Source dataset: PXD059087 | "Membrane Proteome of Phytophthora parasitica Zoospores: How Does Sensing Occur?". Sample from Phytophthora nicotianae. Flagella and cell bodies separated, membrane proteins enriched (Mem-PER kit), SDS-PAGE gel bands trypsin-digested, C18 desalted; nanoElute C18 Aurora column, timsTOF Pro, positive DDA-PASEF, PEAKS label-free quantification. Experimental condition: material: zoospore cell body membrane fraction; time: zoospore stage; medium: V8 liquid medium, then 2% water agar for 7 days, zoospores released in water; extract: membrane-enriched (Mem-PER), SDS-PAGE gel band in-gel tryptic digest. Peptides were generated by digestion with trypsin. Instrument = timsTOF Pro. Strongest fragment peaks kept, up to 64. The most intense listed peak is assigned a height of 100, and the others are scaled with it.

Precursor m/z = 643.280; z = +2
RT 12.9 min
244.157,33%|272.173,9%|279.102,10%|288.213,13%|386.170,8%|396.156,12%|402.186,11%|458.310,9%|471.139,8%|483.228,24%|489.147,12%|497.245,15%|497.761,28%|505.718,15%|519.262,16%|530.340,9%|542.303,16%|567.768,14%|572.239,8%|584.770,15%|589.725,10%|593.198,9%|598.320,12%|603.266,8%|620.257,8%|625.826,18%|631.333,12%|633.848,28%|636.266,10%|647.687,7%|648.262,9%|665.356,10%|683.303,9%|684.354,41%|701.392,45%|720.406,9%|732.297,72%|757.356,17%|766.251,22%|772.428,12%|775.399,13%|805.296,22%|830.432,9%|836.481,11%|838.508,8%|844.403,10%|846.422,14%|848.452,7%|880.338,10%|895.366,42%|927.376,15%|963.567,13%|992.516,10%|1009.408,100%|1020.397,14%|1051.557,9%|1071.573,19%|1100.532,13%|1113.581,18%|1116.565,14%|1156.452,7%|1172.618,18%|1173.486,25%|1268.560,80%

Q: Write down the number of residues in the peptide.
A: Residues: 10.

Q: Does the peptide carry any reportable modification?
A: Modifications to report: none.

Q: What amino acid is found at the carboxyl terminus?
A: Lysine, written K.

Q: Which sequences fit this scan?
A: IYNYEEDDPK
Conf.: 0.99

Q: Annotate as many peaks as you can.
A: y8 = 1009.41; y6 = 732.30; y7 = 895.37; b7 = 927.38; internal-EEDD = 489.15; b5 = 683.30; y5 = 603.27

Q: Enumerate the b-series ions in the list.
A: b5 and b7.

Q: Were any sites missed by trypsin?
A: No, none.

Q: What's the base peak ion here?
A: Ion y8 is the peak at m/z 1009.408: the last 8 residues (NYEEDDPK), charge 1+.

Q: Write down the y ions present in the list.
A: y5, y6, y7 and y8.